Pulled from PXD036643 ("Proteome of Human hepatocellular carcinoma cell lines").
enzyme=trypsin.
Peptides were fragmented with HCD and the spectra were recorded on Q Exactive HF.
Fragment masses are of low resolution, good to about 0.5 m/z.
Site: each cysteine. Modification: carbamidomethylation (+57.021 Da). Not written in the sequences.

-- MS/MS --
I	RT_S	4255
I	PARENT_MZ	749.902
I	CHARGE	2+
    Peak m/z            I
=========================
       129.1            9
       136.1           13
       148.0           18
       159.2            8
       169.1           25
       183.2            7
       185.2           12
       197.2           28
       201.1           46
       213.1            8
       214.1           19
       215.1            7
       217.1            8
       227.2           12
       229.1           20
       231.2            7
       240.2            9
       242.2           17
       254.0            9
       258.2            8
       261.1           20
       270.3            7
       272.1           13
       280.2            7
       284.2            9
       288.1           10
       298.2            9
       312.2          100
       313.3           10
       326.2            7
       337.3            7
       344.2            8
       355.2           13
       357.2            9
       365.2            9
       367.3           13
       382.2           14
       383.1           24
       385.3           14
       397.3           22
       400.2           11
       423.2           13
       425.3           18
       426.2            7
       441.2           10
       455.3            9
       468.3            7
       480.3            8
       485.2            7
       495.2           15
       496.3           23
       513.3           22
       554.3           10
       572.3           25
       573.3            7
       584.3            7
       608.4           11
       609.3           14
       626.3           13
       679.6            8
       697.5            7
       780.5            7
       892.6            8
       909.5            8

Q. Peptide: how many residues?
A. The peptide is 14 residues long.

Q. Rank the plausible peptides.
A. QLSALIATEPVDIE
Assignment confidence: 99%

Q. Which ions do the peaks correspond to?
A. 148.0 [y1], 261.1 [y2], 572.3 [y5], 242.2 [b2], 400.2 [b4], 513.3 [b5], 626.3 [b6], 697.5 [b7], 554.3 [y5-18], 312.2 [b3-17], 382.2 [b4-18], 383.1 [b4-17], 495.2 [b5-18], 496.3 [b5-17], 608.4 [b6-18], 609.3 [b6-17], 780.5 [b8-18], 909.5 [b9-18], 214.1 [a2], 485.2 [a5], 573.3 [y5 isotope]

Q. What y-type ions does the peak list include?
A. y1, y2 and y5.